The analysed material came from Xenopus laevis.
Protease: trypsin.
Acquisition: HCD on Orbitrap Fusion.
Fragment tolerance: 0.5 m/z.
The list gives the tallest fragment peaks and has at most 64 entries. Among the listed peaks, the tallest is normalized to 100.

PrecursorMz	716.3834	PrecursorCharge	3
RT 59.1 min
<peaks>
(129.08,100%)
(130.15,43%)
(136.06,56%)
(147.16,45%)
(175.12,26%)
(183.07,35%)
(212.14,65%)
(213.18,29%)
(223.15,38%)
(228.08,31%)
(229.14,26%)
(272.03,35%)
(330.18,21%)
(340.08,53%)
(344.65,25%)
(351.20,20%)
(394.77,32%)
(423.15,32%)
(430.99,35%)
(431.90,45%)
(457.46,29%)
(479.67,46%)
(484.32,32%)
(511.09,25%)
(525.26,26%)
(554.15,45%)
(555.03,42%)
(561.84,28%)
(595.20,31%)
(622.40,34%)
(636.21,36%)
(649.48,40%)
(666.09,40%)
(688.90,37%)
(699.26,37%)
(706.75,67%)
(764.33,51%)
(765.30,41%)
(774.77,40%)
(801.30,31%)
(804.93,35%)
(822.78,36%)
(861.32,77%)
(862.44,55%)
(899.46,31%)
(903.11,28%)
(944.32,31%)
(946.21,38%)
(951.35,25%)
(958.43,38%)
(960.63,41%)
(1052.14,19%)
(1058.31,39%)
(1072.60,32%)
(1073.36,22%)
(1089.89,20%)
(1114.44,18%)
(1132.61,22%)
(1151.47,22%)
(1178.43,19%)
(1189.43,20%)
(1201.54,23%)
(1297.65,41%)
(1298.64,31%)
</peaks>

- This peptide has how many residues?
  23 residues long.

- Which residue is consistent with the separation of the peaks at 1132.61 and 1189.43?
  gap=56.82; residue=glycine (G); residue mass=57.02

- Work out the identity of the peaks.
  175.12  y(1)
272.03  y(2)
554.15  y(5)
764.33  y(7)
861.32  y(8)
958.43  y(9)
479.67  y(9)^2+
1072.60  y(11)
1297.65  y(14)
649.48  y(14)^2+
511.09  b(6)
1132.61  b(13)
1189.43  b(14)
595.20  b(14)^2+
1114.44  b(13)-18
862.44  y(8) iso1
1298.64  y(14) iso1

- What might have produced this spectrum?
  ASAPLAPNQPGAGGPPPLPGQPR
Estimated confidence: firm, 99%